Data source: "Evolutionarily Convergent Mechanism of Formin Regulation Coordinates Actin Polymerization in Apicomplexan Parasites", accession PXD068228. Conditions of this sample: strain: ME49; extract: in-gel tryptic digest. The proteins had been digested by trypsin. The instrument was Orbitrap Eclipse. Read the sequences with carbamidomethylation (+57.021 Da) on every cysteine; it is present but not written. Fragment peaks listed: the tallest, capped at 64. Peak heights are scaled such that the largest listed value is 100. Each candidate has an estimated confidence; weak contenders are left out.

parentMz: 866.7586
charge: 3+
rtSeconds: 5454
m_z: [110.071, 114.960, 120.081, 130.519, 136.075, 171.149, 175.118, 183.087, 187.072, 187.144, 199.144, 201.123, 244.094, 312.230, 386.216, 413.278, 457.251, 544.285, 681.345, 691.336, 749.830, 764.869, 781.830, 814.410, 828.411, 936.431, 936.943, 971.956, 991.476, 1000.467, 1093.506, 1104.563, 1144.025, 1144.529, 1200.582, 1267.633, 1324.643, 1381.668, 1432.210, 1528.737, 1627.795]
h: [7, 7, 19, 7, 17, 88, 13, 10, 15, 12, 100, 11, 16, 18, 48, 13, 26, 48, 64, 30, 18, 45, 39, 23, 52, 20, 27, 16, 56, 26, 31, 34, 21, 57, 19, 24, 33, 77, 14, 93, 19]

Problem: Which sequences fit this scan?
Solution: VVLTGEGADEVFGGYLYFHSAPNR
How sure: 99%

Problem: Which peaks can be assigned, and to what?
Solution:
199.144  b2
1528.737  y13
171.149  a2
1381.668  y12
681.345  y6
991.476  y8
828.411  y7
386.216  y3
544.285  y5
764.869  y13²⁺
1104.563  y9
1324.643  y11
1093.506  y20²⁺
691.336  y12²⁺
1000.467  y18²⁺
457.251  y4
1267.633  y10
814.410  y14²⁺
1144.025  y21²⁺
936.431  y16²⁺
1200.582  y22²⁺
120.081  immonium F
1627.795  y14
312.230  b3
136.075  immonium Y
971.956  y17²⁺
244.094  int GEG
187.072  int GE
413.278  b4
175.118  y1
110.071  immonium H

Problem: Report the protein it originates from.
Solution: asparagine synthase (glutamine-hydrolyzing) (TGME49_253430, A0A125YQ68), residues 375 to 398.

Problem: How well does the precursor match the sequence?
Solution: The deviation from the calculated m/z of 866.7590 is -0.4 ppm.

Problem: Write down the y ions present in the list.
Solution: y1, y3, y4, y5, y6, y7, y8, y9, y10, y11, y12, y13, y14, y16, y17, y18, y20, y21 and y22.